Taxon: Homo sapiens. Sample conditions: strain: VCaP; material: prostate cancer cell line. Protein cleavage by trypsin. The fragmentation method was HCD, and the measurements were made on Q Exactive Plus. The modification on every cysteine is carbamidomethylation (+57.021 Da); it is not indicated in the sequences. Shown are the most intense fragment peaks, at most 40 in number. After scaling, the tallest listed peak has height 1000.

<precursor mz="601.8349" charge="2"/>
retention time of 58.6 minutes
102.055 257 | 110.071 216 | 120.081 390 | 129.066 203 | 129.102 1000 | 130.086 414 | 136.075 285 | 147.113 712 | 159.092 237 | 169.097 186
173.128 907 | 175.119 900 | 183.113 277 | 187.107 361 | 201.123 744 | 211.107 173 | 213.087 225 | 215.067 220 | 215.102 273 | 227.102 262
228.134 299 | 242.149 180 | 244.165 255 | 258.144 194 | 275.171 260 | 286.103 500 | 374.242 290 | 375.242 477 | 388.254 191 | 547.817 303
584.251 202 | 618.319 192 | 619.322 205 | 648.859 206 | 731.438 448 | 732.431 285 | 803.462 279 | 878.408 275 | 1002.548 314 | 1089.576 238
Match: LSN(+0.98)GVTEILQK (confidence 0.95)
Formula: C52H91N13O19 | Explained intensity: 40% | Backbone bonds with an ion: 5 of 10 | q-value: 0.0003 | Protein match: Vacuolar protein sorting-associated protein 41 homolog (VPS41, P49754) | Residues: 35-45 | Neutral mass: 1201.655 Da | Residues whose order the peaks leave open: N3-I8
Peak assignments:
102.055 257 "E immonium" | 110.071 216 "unknown" | 120.081 390 "unknown" | 129.066 203 "unknown" | 129.102 1000 "y(1)-H2O" | 130.086 414 "y(1)-NH3" | 136.075 285 "unknown" | 147.113 712 "y(1)" | 159.092 237 "unknown" | 169.097 186 "unknown"
173.128 907 "a(2)" | 175.119 900 "unknown" | 183.113 277 "b(2)-H2O" | 187.107 361 "unknown" | 201.123 744 "b(2)" | 211.107 173 "unknown" | 213.087 225 "unknown" | 215.067 220 "unknown" | 215.102 273 "unknown" | 227.102 262 "unknown"
228.134 299 "unknown" | 242.149 180 "unknown" | 244.165 255 "unknown" | 258.144 194 "y(2)-NH3" | 275.171 260 "y(2)" | 286.103 500 "unknown" | 374.242 290 "unknown" | 375.242 477 "unknown" | 388.254 191 "y(3)" | 547.817 303 "unknown"
584.251 202 "unknown" | 618.319 192 "unknown" | 619.322 205 "unknown" | 648.859 206 "unknown" | 731.438 448 "unknown" | 732.431 285 "unknown" | 803.462 279 "unknown" | 878.408 275 "unknown" | 1002.548 314 "y(9)" | 1089.576 238 "y(10)"